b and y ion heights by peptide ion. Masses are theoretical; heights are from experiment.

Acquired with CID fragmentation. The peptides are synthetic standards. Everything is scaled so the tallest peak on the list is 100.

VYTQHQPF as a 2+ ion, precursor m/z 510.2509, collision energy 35
263.139 48 y2
264.632 1 y4++
328.661 5 y5++
364.187 6 b3
379.185 11 y6++
391.198 3 y3
427.711 10 b7++
460.717 11 y7++
492.245 21 b4
528.257 7 y4
629.304 5 b5
656.315 7 y5
757.363 100 y6
920.426 5 y7

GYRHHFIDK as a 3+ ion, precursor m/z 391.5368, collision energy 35
147.113 11 y1
221.092 21 b2
257.630 5 b4++
261.650 5 y4++
262.140 9 y2
326.159 30 b5++
330.179 58 y5++
375.224 18 y3
377.193 15 b3
398.709 3 y6++
399.693 32 b6++
456.235 17 b7++
476.759 6 y7++
513.749 100 b8++
514.252 97 b4
522.292 68 y4
558.291 2 y8++
651.311 8 b5
659.351 3 y5

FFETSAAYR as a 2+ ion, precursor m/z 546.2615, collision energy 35
175.119 2 y1
284.148 2 y5++
295.144 47 b2
338.182 12 y2
399.193 4 y7++
409.219 17 y3
424.187 21 b3
472.727 3 y8++
480.257 23 y4
525.234 14 b4
567.289 27 y5
612.266 5 b5
668.336 49 y6
683.304 5 b6
754.341 4 b7
797.379 100 y7
917.404 1 b8
944.447 3 y8

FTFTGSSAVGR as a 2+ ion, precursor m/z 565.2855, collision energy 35
175.119 5 y1
232.140 16 y2
245.143 2 y5++
249.123 34 b2
288.659 5 y6++
317.169 1 y7++
331.209 15 y3
367.693 2 y8++
396.192 6 b3
402.246 19 y4
441.227 53 y9++
489.278 24 y5
491.751 7 y10++
497.239 28 b4
554.261 13 b5
576.310 29 y6
633.331 97 y7
641.293 5 b6
728.325 4 b7
734.379 67 y8
799.362 7 b8
881.448 100 y9
898.430 11 b9
955.452 5 b10
982.495 5 y10